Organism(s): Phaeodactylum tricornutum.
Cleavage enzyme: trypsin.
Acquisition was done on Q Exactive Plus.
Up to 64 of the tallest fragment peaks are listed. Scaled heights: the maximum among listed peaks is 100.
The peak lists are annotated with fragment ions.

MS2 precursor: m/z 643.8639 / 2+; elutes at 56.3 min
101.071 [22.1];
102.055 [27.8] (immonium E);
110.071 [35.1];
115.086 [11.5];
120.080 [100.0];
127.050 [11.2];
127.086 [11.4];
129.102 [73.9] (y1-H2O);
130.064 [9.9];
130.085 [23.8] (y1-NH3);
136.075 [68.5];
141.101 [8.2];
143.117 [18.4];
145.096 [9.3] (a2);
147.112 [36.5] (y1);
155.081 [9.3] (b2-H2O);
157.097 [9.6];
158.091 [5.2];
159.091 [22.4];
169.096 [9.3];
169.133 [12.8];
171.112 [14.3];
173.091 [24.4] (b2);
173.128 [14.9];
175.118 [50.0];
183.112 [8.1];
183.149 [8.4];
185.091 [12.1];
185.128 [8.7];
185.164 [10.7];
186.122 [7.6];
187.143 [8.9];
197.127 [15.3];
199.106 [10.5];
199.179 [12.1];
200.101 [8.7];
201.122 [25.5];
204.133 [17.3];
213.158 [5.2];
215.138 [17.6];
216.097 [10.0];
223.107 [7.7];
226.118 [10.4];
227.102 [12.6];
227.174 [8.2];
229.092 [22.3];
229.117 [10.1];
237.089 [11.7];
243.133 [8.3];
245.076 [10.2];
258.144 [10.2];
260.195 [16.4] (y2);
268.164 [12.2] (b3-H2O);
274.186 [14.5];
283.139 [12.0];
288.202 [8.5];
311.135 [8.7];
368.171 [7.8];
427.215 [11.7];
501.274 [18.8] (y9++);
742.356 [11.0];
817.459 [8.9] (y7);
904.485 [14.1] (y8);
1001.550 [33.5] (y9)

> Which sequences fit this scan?
ATIPSLELSDLK [0.99]

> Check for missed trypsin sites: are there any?
None were missed.

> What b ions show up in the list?
b2.

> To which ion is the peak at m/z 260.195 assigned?
That peak, m/z 260.195, is y2: the last 2 residues (LK), charge 1+.

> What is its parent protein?
Peptidase M16C associated domain-containing protein (PHATRDRAFT_232, B7FSD7), residues 513 to 524.